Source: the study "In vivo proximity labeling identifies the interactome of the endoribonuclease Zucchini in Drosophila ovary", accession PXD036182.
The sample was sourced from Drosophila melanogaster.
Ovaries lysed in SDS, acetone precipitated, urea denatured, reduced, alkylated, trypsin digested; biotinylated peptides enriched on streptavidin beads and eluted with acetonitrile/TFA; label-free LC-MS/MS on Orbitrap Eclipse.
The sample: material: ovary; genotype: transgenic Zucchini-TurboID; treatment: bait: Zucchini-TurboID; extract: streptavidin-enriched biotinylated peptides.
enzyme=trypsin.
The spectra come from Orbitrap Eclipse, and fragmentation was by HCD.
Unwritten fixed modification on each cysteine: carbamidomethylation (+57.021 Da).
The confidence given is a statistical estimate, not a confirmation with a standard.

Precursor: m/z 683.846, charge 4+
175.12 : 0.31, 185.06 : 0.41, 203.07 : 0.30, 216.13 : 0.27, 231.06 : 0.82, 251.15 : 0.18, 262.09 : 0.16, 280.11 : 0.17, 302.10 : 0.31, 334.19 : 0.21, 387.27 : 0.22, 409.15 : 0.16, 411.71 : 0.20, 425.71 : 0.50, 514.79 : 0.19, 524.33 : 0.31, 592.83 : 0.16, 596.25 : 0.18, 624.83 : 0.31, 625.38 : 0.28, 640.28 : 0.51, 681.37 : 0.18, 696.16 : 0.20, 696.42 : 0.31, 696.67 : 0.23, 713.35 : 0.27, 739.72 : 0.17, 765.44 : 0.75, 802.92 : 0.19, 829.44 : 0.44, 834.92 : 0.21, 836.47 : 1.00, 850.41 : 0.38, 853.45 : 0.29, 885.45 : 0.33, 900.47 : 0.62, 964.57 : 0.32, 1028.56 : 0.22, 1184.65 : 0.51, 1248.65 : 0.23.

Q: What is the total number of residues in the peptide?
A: 24 residues long.

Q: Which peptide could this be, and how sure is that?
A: DDASKPVHLTCFIGYKAGM(ox)THIVR
Confidence: very strong
Not ruled out: none close

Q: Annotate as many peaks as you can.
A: 175.12 is y1 +R; 387.27 is y3 +IV; 524.33 is y4 +H; 625.38 is y5 +T; 829.44 is y7 +GM(ox); 900.47 is y8 +A; 1028.56 is y9 +K; 514.79 is y9 2+; 1248.65 is y11 +GY; 624.83 is y11 2+; 681.37 is y12 2+ +I; 834.92 is y14 2+ +CF; 885.45 is y15 2+ +T; 231.06 is b2 +DD; 302.10 is b3 +A; 713.35 is b7; 850.41 is b8 +H; 425.71 is b8 2+; 765.44 is y7-CH4SO; 836.47 is y8-CH4SO; 964.57 is y9-CH4SO; 1184.65 is y11-CH4SO; 592.83 is y11-CH4SO 2+; 802.92 is y14-CH4SO 2+; 853.45 is y15-CH4SO 2+; 203.07 is a2; 216.13 is int SK; 251.15 is int HL; 262.09 is int TC; 334.19 is int PVH; 409.15 is int TCF

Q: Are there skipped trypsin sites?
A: 1 altogether: after K16.

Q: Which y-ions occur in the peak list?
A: y1, y3, y4, y5, y7, y8, y9, y11, y12, y14 and y15.

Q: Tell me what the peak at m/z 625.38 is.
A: The signal at m/z 625.38 is annotated y5: the last 5 residues (THIVR), charge 1+.

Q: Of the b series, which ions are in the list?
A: b2, b3, b7 and b8.